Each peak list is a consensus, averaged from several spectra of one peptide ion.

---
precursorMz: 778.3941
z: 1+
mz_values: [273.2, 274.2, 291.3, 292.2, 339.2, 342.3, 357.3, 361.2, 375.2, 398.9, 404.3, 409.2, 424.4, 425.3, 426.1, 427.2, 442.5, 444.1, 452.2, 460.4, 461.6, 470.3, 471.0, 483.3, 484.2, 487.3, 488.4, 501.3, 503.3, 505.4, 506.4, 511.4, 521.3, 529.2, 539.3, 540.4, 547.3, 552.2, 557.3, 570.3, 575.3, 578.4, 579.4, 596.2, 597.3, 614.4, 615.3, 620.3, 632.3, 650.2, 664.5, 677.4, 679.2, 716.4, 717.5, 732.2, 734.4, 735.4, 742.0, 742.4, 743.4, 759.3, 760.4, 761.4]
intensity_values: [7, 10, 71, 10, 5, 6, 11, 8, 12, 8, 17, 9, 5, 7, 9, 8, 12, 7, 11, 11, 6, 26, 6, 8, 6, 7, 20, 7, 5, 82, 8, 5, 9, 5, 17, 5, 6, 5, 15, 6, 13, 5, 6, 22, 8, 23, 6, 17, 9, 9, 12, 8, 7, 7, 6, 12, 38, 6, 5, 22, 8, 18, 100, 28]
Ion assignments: b3 or y3-NH3 274.2; y3 291.3; b4-H2O 357.3; b4 375.2; y4 404.3; a5 460.4; b5-H2O 470.3; b5 488.4; y5 505.4; y5+i 506.4; b6-H2O 557.3; b6 575.3; b7-H2O 614.4; b7-H2O+i 615.3; y6 620.3; b7 632.3; p-H2O 760.4
Matches:
1) TGDTISGK: high, 99%
Elemental formula: C31H55N9O14; Intensity explained: 51%; Backbone bonds with an ion: 6 of 7; Protein: Transcription termination factor Rho (rho, P0AG30); Stretches of unproven order: T1-G2

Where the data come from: This one is from Escherichia coli. Fragmentation technique: CID. Fragment masses are of low resolution, good to about 0.5 m/z.